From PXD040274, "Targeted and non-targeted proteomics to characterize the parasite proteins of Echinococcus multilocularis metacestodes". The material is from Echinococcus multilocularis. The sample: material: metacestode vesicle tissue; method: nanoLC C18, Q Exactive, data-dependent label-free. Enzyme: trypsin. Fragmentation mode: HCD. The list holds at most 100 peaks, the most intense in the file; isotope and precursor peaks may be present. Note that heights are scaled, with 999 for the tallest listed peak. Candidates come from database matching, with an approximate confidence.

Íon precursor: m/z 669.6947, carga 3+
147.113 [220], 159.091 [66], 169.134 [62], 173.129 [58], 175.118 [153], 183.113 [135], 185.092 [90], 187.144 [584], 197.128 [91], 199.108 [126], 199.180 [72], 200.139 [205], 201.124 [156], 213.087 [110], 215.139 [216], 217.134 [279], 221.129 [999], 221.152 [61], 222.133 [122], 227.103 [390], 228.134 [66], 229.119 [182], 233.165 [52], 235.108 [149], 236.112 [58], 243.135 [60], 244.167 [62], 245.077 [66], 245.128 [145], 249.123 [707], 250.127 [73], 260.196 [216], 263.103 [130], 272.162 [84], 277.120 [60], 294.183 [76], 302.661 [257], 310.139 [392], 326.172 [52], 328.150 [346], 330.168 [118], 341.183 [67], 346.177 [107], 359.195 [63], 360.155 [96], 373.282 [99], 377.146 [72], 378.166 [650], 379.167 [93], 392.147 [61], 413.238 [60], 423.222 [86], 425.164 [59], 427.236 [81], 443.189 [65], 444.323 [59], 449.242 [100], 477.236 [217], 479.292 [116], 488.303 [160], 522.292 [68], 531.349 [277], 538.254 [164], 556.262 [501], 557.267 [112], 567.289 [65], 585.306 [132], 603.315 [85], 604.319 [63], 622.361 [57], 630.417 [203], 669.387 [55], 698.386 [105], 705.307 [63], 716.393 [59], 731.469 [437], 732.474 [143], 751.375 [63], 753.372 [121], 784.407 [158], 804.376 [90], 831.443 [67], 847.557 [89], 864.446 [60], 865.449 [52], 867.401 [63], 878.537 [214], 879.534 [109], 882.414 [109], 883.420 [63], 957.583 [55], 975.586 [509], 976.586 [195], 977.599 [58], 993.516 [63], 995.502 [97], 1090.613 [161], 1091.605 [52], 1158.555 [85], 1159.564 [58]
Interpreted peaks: 147.113 y1; 260.196 y2; 373.282 y3; 187.144 y3(2+); 444.323 y4; 531.349 y5; 630.417 y6; 731.469 y7; 878.537 y8; 975.586 y9; 488.303 y9(2+); 1090.613 y10; 249.123 b2; 378.166 b3; 477.236 b4; 804.376 b7; 957.583 y9-H2O; 479.292 y9-H2O(2+); 360.155 b3-H2O; 221.129 a2; 449.242 a4; 169.134 int VP-CO; 173.129 int TV-CO; 183.113 int TV-H2O; 185.092 int DP-CO; 197.128 int VP; 199.108 int PE-CO; 201.124 int TV; 213.087 int DP; 215.139 int TI; 217.134 int PF-CO; 227.103 int PE; 229.119 int EV; 245.128 int PF; 272.162 int SAI; 277.120 int FE; 310.139 int PET-H2O; 326.172 int EVP; 328.150 int PET; 330.168 int TID; 346.177 int PFT; 359.195 int TVSA; 556.262 int PETID; 603.315 int PFTVSA; 222.133 a2 isotope; 250.127 b2 isotope; 379.167 b3 isotope; 557.267 int PETID isotope; 604.319 int PFTVSA isotope; 732.474 y7 isotope; 879.534 y8 isotope; 976.586 y9 isotope
ID: TFEVPETIDPFTVSAILK
Confidence: confident
Elemental formula: C94H147N19O29
Precursor error: +0.5 ppm
Explained intensity: 73%
Bond coverage: 14 of 17
Measured neutral mass: 2006.062 Da
Residues whose order the peaks leave open: T1-F2, P5-T7